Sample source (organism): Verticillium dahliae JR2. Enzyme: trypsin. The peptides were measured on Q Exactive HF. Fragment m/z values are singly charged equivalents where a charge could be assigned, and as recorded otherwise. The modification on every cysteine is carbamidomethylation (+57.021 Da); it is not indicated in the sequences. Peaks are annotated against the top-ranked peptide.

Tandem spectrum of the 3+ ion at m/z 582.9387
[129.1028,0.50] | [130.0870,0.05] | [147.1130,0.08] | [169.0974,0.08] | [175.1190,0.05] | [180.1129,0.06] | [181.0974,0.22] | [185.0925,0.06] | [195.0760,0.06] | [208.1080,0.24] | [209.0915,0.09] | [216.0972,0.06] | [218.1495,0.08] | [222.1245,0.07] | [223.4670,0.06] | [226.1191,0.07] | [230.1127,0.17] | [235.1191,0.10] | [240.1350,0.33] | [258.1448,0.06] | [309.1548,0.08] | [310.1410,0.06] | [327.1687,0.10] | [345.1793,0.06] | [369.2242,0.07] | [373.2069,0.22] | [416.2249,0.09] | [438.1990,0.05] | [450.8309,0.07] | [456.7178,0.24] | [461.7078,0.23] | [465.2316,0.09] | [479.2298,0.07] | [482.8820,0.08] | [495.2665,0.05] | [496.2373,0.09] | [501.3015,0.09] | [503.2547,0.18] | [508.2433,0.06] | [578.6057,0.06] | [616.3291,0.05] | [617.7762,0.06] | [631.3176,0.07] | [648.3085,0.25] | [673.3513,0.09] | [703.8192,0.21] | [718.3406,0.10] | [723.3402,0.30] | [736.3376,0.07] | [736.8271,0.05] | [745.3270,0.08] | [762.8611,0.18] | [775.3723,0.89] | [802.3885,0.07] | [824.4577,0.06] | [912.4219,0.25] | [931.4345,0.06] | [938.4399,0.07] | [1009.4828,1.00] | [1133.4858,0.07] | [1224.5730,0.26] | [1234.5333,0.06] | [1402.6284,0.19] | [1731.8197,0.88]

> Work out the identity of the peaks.
129.1028 y1-H2O, 130.0870 y1-NH3, 147.1130 y1, 240.1350 b2-H2O, 258.1448 b2, 327.1687 b3-H2O, 345.1793 b3, 373.2069 y3, 496.2373 b5-NH3, 501.3015 y4, 616.3291 y5, 617.7762 y11++, 673.3513 y6, 736.3376 b14++, 736.8271 y14-NH3++, 745.3270 y14++, 802.3885 y7, 931.4345 y8, 1133.4858 y10, 1234.5333 y11, 1402.6284 y13

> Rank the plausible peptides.
  EKSPATSDEEGDKPEK | 0.99